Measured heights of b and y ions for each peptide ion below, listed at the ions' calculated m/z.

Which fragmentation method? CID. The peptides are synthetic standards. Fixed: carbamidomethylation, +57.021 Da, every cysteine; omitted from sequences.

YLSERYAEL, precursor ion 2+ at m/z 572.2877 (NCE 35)
867.421/100.0 "y7"
506.740/99.8 "b8++"
883.431/38.0 "b7"
493.229/29.9 "b4"
277.155/26.5 "b2"
1012.473/25.3 "b8"
649.330/7.8 "b5"
261.145/7.7 "y2"
812.394/6.9 "b6"
364.187/5.8 "b3"
780.389/5.6 "y6"
651.346/4.7 "y5"
442.219/4.3 "b7++"
495.245/4.0 "y4"
980.505/2.4 "y8"
332.182/2.2 "y3"
434.214/1.5 "y7++"
490.756/1.1 "y8++"
326.177/0.8 "y5++"
325.169/0.5 "b5++"

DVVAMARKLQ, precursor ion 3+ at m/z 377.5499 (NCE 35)
458.773/100.0 "y8++"
215.103/43.8 "b2"
314.171/5.9 "b3"
147.076/1.3 "y1"
508.308/0.9 "y9++"
308.200/0.9 "y5++"
385.208/0.5 "b4"
544.357/0.4 "y4"
260.160/0.3 "y2"
436.245/0.3 "b8++"
516.249/0.3 "b5"
388.255/0.2 "y3"
615.394/0.2 "y5"
272.682/0.2 "y4++"
746.434/0.1 "y6"
587.286/0.1 "b6"
373.721/0.1 "y6++"
817.471/0.1 "y7"
743.387/0.1 "b7"

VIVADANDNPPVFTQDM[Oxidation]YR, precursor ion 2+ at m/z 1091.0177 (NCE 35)
1269.593/100.0 "y10"
976.419/54.3 "y7"
912.442/40.4 "b9"
829.351/27.0 "y6"
1205.616/20.2 "b12"
1172.541/12.3 "y9"
1383.636/11.8 "y11"
984.941/10.5 "y17++"
1352.684/9.1 "b13"
798.399/8.5 "b8"
728.303/7.8 "y5"
600.245/6.1 "y4"
1498.663/5.3 "y12"
1612.706/4.6 "y13"
1009.495/4.3 "b10"
935.407/4.1 "y16++"
569.329/3.9 "b6"
683.372/3.7 "b7"
1453.732/3.6 "b14"
485.218/2.3 "y3"
498.292/2.2 "b5"
1683.743/2.0 "y14"
635.300/1.8 "y10++"
1581.791/1.7 "b15"
806.857/1.7 "y13++"
1798.770/1.6 "y15"
842.375/1.5 "y14++"
1696.818/1.1 "b16"
1075.488/1.1 "y8"
1041.484/1.0 "y18++"
338.182/0.9 "y2"
692.322/0.7 "y11++"
1843.853/0.7 "b17"
383.265/0.7 "b4"
899.889/0.4 "y15++"
1869.807/0.4 "y16"
312.228/0.4 "b3"
1106.548/0.2 "b11"